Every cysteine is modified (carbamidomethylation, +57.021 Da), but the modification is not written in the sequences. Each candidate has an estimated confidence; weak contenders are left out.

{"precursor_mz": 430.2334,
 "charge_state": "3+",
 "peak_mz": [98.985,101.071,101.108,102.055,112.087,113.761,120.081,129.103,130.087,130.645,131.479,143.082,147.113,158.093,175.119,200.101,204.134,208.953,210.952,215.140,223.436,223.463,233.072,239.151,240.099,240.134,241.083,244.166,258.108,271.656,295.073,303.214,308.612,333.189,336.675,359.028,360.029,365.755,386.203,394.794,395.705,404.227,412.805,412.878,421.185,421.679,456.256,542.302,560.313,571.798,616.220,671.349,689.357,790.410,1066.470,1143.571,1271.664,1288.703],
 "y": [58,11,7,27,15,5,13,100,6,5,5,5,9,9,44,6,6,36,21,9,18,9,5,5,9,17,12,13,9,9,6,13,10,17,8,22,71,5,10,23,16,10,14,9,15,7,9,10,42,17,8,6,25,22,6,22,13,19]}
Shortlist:
1) KQELTEEQKR (very high)
Cleavages seen: 6 of 9 | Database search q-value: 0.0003 | Species: Saccharomyces cerevisiae | Measured neutral mass: 1287.678 Da | Order not shown by the fragments: K1-E3, E7-Q8
Peak identities:
  175.119 y1
  303.214 y2
  560.313 y4
  689.357 y5
  790.410 y6
  395.705 y6++
  386.203 b3
  158.093 y1-NH3
  542.302 y4-H2O
  271.656 y4-H2O++
  671.349 y5-H2O
  1143.571 y9-NH3
  571.798 y9-H2O++
  239.151 b2-H2O
  240.134 b2-NH3
  120.081 b2-H2O++
  101.108 a1
  101.071 Q immonium
  102.055 E immonium
  112.087 R-NH3 immonium

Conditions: Species in the dataset: Chlamydomonas reinhardtii and Saccharomyces cerevisiae. Conditions of this sample: material: cell lysate; medium: full medium with 2% glucose; extract: GFP-Trap co-immunoprecipitation, on-bead tryptic digest. Protein digestion was performed with trypsin. What were the spectra measured on? Q Exactive HF. Multiply charged fragments may be listed at their singly charged m/z, since the data were charge-deconvoluted.